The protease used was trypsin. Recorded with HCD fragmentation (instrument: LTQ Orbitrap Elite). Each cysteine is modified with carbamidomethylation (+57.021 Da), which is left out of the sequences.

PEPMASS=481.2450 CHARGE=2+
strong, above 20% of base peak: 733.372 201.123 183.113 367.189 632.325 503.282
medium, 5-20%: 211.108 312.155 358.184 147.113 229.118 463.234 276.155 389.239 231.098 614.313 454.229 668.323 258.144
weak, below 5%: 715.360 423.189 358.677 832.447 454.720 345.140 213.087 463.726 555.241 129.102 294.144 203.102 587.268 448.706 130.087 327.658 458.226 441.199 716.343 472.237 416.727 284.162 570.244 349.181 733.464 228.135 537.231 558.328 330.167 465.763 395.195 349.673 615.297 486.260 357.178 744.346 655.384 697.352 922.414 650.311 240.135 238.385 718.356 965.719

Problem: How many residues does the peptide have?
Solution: Number of residues: 8.

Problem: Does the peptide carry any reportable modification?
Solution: None.

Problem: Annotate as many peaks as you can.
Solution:
m/z 129.102: y(1)-H2O
m/z 130.087: y(1)-NH3
m/z 147.113: y(1)
m/z 201.123: a(2)
m/z 203.102: internal TE-CO
m/z 211.108: b(2)-H2O
m/z 213.087: internal TE-H2O
m/z 228.135: internal NL
m/z 229.118: b(2)
m/z 231.098: internal TE
m/z 258.144: y(2)-H2O
m/z 276.155: y(2)
m/z 312.155: b(3)-H2O
m/z 330.167: b(3)
m/z 345.140: internal TEN
m/z 357.178: internal ENL
m/z 358.184: y(6)-H2O++
m/z 358.677: y(6)-NH3++
m/z 367.189: y(6)++
m/z 389.239: y(3)
m/z 416.727: y(7)++
m/z 441.199: b(4)-H2O
m/z 458.226: internal TENL
m/z 472.237: prec-H2O++
m/z 486.260: y(4)-NH3
m/z 503.282: y(4)
m/z 555.241: b(5)-H2O
m/z 614.313: y(5)-H2O
m/z 615.297: y(5)-NH3
m/z 632.325: y(5)
m/z 668.323: b(6)-H2O
m/z 715.360: y(6)-H2O
m/z 716.343: y(6)-NH3
m/z 733.372: y(6)
m/z 832.447: y(7)

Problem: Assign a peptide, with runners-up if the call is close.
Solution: EVTENLEK (99%)

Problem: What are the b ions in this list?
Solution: b2 and b3.

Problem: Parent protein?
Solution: Uncharacterized J domain-containing protein C4H3.01 (SPAC4H3.01, Q10209), residues 179 to 186.

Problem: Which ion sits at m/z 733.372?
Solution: m/z 733.372, ion y(6), the last 6 residues (TENLEK), charge 1+.